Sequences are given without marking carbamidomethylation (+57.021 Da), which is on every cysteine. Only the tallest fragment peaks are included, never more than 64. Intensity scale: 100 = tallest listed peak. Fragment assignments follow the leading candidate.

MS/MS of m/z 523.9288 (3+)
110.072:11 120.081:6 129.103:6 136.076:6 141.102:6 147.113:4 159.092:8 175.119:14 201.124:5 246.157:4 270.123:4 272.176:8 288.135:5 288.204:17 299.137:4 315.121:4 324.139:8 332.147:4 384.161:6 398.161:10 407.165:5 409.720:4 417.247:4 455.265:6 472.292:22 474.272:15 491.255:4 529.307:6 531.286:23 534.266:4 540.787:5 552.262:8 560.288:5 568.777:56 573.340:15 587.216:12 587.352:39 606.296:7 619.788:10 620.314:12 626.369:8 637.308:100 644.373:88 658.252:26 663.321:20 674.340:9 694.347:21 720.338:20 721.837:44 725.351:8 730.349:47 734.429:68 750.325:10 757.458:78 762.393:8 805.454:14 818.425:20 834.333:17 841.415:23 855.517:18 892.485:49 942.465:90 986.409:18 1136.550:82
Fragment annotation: y1 +R 175.119; y2 +L 288.204; y4 +PS 472.292; y5 +T 573.340; y6 +A 644.373; y7 +I 757.458; b7 2+ 407.165; y4-NH3 455.265; y6-H2O 626.369; y9-H2O 2+ 474.272; b5-H2O 587.216; b6-H2O 658.252; b7-H2O 2+ 398.161; imm H 110.072
Likeliest peptide: QTMEDAHIATPSLR
Assignment confidence: 0.99
Mods: none
Chemical formula: C65H108N20O23S
Mass error: +1.8 ppm
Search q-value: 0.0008
Protein: protein-serine/threonine phosphatase (BN1205_023300, B9Q4R2)
Protein positions: 37-50
Taxon: Toxoplasma gondii
Precursor neutral mass: 1568.765 Da
Stretches of unproven order: Q1-H7, P11-S12

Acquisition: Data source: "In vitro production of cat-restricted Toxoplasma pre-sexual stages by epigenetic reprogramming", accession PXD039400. Organisms in this study: Homo sapiens and Toxoplasma gondii RH. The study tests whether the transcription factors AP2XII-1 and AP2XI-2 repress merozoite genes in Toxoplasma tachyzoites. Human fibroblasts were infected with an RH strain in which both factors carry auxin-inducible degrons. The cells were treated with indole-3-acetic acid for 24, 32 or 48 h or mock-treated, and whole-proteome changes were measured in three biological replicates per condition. Experimental condition: strain: RH AP2XII-1 mAID / AP2XI-2 mAID; material: infected human foreskin fibroblast cells; genotype: AP2XII-1 and AP2XI-2 conditional double knockdown (auxin-inducible degron); treatment: indole-3-acetic acid (AP2 depletion); time: 48 h; medium: DMEM with 10% fetal bovine serum. Peptides were generated by digestion with trypsin. What were the spectra measured on? Q Exactive HF.